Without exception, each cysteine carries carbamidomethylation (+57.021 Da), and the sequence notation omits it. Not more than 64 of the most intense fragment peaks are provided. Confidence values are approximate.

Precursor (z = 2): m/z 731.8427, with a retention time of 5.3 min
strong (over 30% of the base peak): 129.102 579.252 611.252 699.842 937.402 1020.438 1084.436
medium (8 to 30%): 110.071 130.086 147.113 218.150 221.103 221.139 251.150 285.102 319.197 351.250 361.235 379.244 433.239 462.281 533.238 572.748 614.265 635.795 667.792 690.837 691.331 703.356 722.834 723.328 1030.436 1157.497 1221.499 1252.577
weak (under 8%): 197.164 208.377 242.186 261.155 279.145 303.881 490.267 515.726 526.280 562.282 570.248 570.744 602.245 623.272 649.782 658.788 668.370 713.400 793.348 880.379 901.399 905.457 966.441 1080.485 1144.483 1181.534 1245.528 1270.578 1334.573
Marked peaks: 699.84 p-CH4SO^2+ | 611.25 y11^2+ | 579.25 y11-CH4SO^2+ | 937.40 y9 | 129.10 y1-H2O | 1020.44 y10-CH4SO | 1084.44 y10 | 147.11 y1 | 379.24 b3 | 218.15 y2 | 110.07 Imm-H | 433.24 y4 | 667.79 y12^2+ | 723.33 p-NH3^2+ | 1157.50 y11-CH4SO | 462.28 b4-CH4SO | 319.20 y3 | 1030.44 b9 | 1221.50 y11 | 614.27 b11-H2O^2+ | 251.15 int(IH) | 361.24 b3-H2O | 1252.58 b12-CH4SO | 572.75 b10^2+ | 722.83 p-H2O^2+ | 285.10 int(HM[+15.9949]) | 635.80 y12-CH4SO^2+ | 351.25 a3 | 130.09 y1-NH3 | 880.38 y8 | 966.44 b9-CH4SO | 658.79 b12^2+ | 623.27 b11^2+ | 1080.49 b10-CH4SO | 602.25 y11-H2O^2+ | 1334.57 y12 | 793.35 y7 | 1270.58 y12-CH4SO | 515.73 b9^2+ | 649.78 b12-H2O^2+ | 901.40 b8 | 242.19 b2 | 1144.48 b10 | 1181.53 b11-CH4SO | 562.28 y5 | 526.28 b4 | 1245.53 b11
Possible identities:
1) KIHM[+15.9949]GSCAENTAK 0.99
Modified residues: oxidation on M4 | Precursor error: +0.3 ppm | Bonds covered: 11 of 12 | Species: Homo sapiens | Observed mass: 1461.671 Da

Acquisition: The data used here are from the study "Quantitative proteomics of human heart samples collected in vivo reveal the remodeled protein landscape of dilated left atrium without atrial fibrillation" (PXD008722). The biological material was derived from Homo sapiens. Experimental condition: material: right atrium biopsy; clinical group: mitral valve regurgitation; fraction: 10. Cleaved with trypsin. Spectra were acquired by HCD fragmentation; the instrument was Q Exactive.